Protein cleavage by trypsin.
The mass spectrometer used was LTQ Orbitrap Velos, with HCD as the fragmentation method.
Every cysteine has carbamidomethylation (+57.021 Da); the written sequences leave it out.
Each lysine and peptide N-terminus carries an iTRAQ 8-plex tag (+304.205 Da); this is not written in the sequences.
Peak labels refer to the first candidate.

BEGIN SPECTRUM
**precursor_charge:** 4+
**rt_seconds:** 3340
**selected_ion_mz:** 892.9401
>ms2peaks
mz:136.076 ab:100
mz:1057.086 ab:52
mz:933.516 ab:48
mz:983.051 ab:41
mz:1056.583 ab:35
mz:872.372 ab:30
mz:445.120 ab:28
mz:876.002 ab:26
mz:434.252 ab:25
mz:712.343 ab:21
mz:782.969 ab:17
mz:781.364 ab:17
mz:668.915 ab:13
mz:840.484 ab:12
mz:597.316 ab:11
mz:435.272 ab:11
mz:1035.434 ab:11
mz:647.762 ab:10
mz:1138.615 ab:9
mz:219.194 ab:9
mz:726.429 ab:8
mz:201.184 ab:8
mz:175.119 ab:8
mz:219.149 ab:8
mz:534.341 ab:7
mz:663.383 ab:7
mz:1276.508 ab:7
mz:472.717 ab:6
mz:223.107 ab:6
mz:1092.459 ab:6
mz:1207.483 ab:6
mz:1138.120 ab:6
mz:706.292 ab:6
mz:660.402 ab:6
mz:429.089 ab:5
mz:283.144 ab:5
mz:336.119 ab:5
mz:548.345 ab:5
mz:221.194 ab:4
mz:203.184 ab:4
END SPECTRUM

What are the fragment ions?
y1 (175.119) | y3 (435.272) | y4 (534.341) | y5 (663.383) | y6^2 (548.345) | y8^2 (668.915) | y9^2 (726.429) | y10^2 (782.969) | y11^2 (840.484) | y12^2 (876.002) | y13^2 (933.516) | y14^2 (983.051) | y15^2 (1056.583) | y16^2 (1138.120) | b1 (434.252) | b2 (597.316) | b3 (712.343) | b4 (872.372) | b5 (1035.434) | b6 (1092.459) | b7 (1207.483) | y8-NH3^2 (660.402) | b8-H2O (1276.508) | int YGD (336.119) | immonium Y (136.076) | y15^2+i (1057.086) | y16^2+i (1138.615)

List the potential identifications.
- EYDCYGDSYFVDADLDQLKEVFLR | almost certain, 99%

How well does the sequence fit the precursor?
m/z calculated: 892.9405. Resulting error: -0.5 ppm.

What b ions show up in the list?
b1, b2, b3, b4, b5, b6 and b7.

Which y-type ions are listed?
y1, y3, y4, y5, y6, y8, y9, y10, y11, y12, y13, y14, y15 and y16.